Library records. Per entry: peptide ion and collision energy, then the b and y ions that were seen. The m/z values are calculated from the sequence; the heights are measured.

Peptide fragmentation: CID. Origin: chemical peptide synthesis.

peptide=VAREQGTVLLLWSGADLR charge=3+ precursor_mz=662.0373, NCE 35
(228.6319,2) (b4++)
(288.2030,8) (y2+)
(327.2139,4) (b3+)
(371.6957,1) (b7++)
(402.7036,3) (y7++)
(403.2299,13) (y3+)
(421.2299,2) (b8++)
(456.2565,2) (b4+)
(459.2456,3) (y8++)
(474.2671,17) (y4+)
(477.7720,8) (b9++)
(531.2885,93) (y5+)
(534.3140,22) (b10++)
(572.3297,6) (y10++)
(584.3151,3) (b5+)
(590.8561,71) (b11++)
(618.3206,52) (y6+)
(621.8639,6) (y11++)
(641.3365,8) (b6+)
(672.3877,2) (y12++)
(683.8957,32) (b12++)
(727.4117,100) (b13++)
(742.3842,4) (b7+)
(755.9225,13) (b14++)
(764.9277,2) (y14++)
(791.4410,22) (b15++)
(804.3999,58) (y7+)
(829.4490,3) (y15++)
(841.4526,4) (b8+)
(848.9545,19) (b16++)
(905.4965,18) (b17++)
(907.4996,5) (y16++)
(917.4839,14) (y8+)
(943.0181,1) (y17++)
(954.5367,4) (b9+)
(1030.5680,2) (y9+)
(1067.6207,6) (b10+)
(1180.7048,4) (b11+)

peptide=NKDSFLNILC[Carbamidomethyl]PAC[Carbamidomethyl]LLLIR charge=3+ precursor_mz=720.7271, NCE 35
(243.1452,6) (b2+)
(257.6892,1) (y4++)
(288.2030,7) (y2+)
(296.6399,2) (b5++)
(353.1819,1) (b6++)
(358.1721,3) (b3+)
(394.2466,2) (y6++)
(401.2871,17) (y3+)
(410.2034,4) (b7++)
(429.7651,2) (y7++)
(445.2041,5) (b4+)
(466.7455,16) (b8++)
(478.2915,54) (y8++)
(514.3712,15) (y4+)
(523.2875,17) (b9++)
(558.3068,53) (y9++)
(592.2725,11) (b5+)
(603.3028,34) (b10++)
(614.8489,27) (y10++)
(627.4552,12) (y5+)
(651.8292,8) (b11++)
(671.3909,14) (y11++)
(687.3477,14) (b12++)
(705.3566,14) (b6+)
(728.4124,2) (y12++)
(767.3630,6) (b13++)
(784.9544,6) (y13++)
(787.4858,15) (y6+)
(819.3995,18) (b7+)
(823.9051,6) (b14++)
(858.5229,10) (y7+)
(880.4471,17) (b15++)
(902.0046,3) (y15++)
(932.4836,24) (b8+)
(936.9891,7) (b16++)
(955.5757,100) (y8+)
(959.5181,8) (y16++)
(993.5312,13) (b17++)
(1023.5656,2) (y17++)
(1045.5676,20) (b9+)
(1115.6063,42) (y9+)
(1205.5983,11) (b10+)
(1228.6904,8) (y10+)

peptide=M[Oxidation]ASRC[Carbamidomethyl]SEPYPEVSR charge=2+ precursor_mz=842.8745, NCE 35
(361.2194,100) (y3+)
(587.3148,100) (y5+)
(847.4308,100) (y7+)
(1098.4343,100) (b9+)
(1324.5297,50) (b11+)

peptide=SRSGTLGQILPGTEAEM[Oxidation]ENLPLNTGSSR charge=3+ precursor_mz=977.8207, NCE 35
(406.2045,5) (y4+)
(416.2196,1) (y8++)
(450.7485,2) (b9++)
(472.7616,2) (y9++)
(489.2416,1) (b5+)
(507.2521,7) (y5+)
(602.3256,2) (b6+)
(621.2951,7) (y6+)
(659.3471,4) (b7+)
(667.8221,3) (y12++)
(699.3728,3) (b14++)
(732.3434,2) (y13++)
(734.3792,4) (y7+)
(767.8619,3) (y14++)
(787.4057,4) (b8+)
(831.4319,93) (y8+)
(832.3832,55) (y15++)
(872.9304,7) (b17++)
(882.9070,6) (y16++)
(900.4897,15) (b9+)
(911.4178,3) (y17++)
(937.4517,11) (b18++)
(944.5160,11) (y9+)
(959.9442,64) (y18++)
(994.4731,9) (b19++)
(1013.5738,48) (b10+)
(1016.4862,18) (y19++)
(1051.0151,100) (b20++)
(1058.5588,9) (y10+)
(1073.0282,3) (y20++)
(1099.5415,2) (b21++)
(1110.6266,2) (b11+)
(1137.0575,2) (y21++)
(1156.0836,5) (b22++)
(1167.6481,2) (b12+)
(1187.6014,7) (y11+)
(1213.1050,10) (b23++)
(1222.1104,2) (y23++)
(1263.6289,10) (b24++)
(1268.6957,2) (b13+)
(1272.6342,2) (y24++)
(1292.1396,1) (b25++)
(1334.6368,3) (y12+)
(1335.6556,5) (b26++)
(1344.6609,1) (y26++)
(1379.1716,4) (b27++)
(1397.7383,2) (b14+)
(1468.7754,1) (b15+)
(1534.7166,1) (y14+)
(1597.8180,2) (b16+)
(1918.8811,2) (y18+)

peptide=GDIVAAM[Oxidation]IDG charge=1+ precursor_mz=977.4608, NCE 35
(451.1857,4) (y4+)
(456.2453,2) (b5+)
(522.2228,7) (y5+)
(527.2824,8) (b6+)
(593.2599,13) (y6+)
(674.3178,44) (b7+)
(692.3284,6) (y7+)
(787.4019,100) (b8+)
(805.4124,3) (y8+)
(902.4288,47) (b9+)
(920.4393,1) (y9+)

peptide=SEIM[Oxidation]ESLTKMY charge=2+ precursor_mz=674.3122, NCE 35
(217.0819,4) (b2+)
(313.1216,36) (y2+)
(330.1660,4) (b3+)
(436.2151,1) (y7++)
(441.2166,24) (y3+)
(477.2014,8) (b4+)
(509.7328,17) (y8++)
(518.2550,56) (b9++)
(542.2643,21) (y4+)
(566.2748,30) (y9++)
(583.7752,100) (b10++)
(606.2440,10) (b5+)
(630.7961,2) (y10++)
(655.3484,8) (y5+)
(693.2760,7) (b6+)
(742.3804,9) (y6+)
(806.3600,16) (b7+)
(871.4230,14) (y7+)
(907.4077,44) (b8+)
(1018.4584,11) (y8+)
(1035.5027,64) (b9+)
(1131.5425,5) (y9+)
(1166.5432,42) (b10+)

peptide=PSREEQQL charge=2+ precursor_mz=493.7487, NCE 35
(185.0921,1) (b2+)
(260.1605,9) (y2+)
(300.1428,4) (b5++)
(341.1932,10) (b3+)
(364.1721,14) (b6++)
(388.2191,3) (y3+)
(401.7063,5) (y6++)
(428.2014,100) (b7++)
(470.2358,22) (b4+)
(517.2617,1) (y4+)
(599.2784,22) (b5+)
(727.3369,45) (b6+)
(802.4053,4) (y6+)
(855.3955,7) (b7+)
(889.4374,4) (y7+)

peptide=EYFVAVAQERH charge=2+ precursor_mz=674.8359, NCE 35
(293.1132,12) (b2+)
(312.1779,12) (y2+)
(370.1959,1) (y6++)
(405.7145,6) (y7++)
(440.1816,20) (b3+)
(441.2205,17) (y3+)
(455.2487,9) (y8++)
(528.7829,35) (y9++)
(539.2500,8) (b4+)
(569.2791,33) (y4+)
(597.3011,2) (b10++)
(610.2871,30) (b5+)
(640.3162,100) (y5+)
(709.3555,15) (b6+)
(739.3846,67) (y6+)
(780.3926,8) (b7+)
(810.4217,100) (y7+)
(908.4512,3) (b8+)
(909.4901,32) (y8+)
(1037.4939,6) (b9+)
(1056.5585,10) (y9+)
(1193.5950,37) (b10+)

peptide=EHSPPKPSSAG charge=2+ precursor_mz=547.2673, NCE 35
(267.1088,32) (b2+)
(354.1408,22) (b3+)
(370.7005,3) (y8++)
(418.1932,10) (y5+)
(430.7167,2) (b8++)
(451.1936,7) (b4+)
(474.2327,8) (b9++)
(482.7460,3) (y10++)
(509.7513,23) (b10++)
(643.3409,3) (y7+)
(676.3413,3) (b6+)
(740.3937,100) (y8+)
(827.4258,48) (y9+)

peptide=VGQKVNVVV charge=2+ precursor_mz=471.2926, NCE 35
(217.1547,8) (y2+)
(285.1557,2) (b3+)
(313.6847,2) (b6++)
(363.2189,24) (b7++)
(393.2476,3) (y7++)
(413.2507,100) (b4+)
(421.7584,2) (y8++)
(512.3191,2) (b5+)
(626.3621,2) (b6+)
(657.4294,2) (y6+)
(725.4304,46) (b7+)
(824.4988,14) (b8+)
(842.5094,1) (y8+)

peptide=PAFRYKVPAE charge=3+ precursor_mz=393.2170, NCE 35
(148.0604,28) (y1+)
(169.0972,9) (b2+)
(219.0975,4) (y2+)
(236.6370,2) (b4++)
(316.1656,10) (b3+)
(318.1686,2) (b5++)
(353.6921,3) (y6++)
(382.2161,6) (b6++)
(415.2187,2) (y4+)
(431.7427,18) (y7++)
(472.2667,1) (b4+)
(480.2767,8) (b8++)
(505.2769,42) (y8++)
(515.7953,100) (b9++)
(540.7955,66) (y9++)
(543.3137,3) (y5+)
(635.3300,1) (b5+)
(706.3770,1) (y6+)
(763.4250,1) (b6+)
(862.4934,8) (b7+)

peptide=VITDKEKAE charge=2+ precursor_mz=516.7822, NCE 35
(213.1598,15) (b2+)
(219.0975,7) (y2+)
(302.6687,2) (y5++)
(314.2074,3) (b3+)
(347.1925,4) (y3+)
(360.1821,1) (y6++)
(407.7371,3) (b7++)
(410.7060,57) (y7++)
(429.2344,7) (b4+)
(443.2556,18) (b8++)
(467.2480,27) (y8++)
(476.2351,6) (y4+)
(557.3293,3) (b5+)
(604.3301,17) (y5+)
(686.3719,7) (b6+)
(719.3570,12) (y6+)
(814.4669,14) (b7+)
(820.4047,100) (y7+)
(885.5040,6) (b8+)
(933.4888,2) (y8+)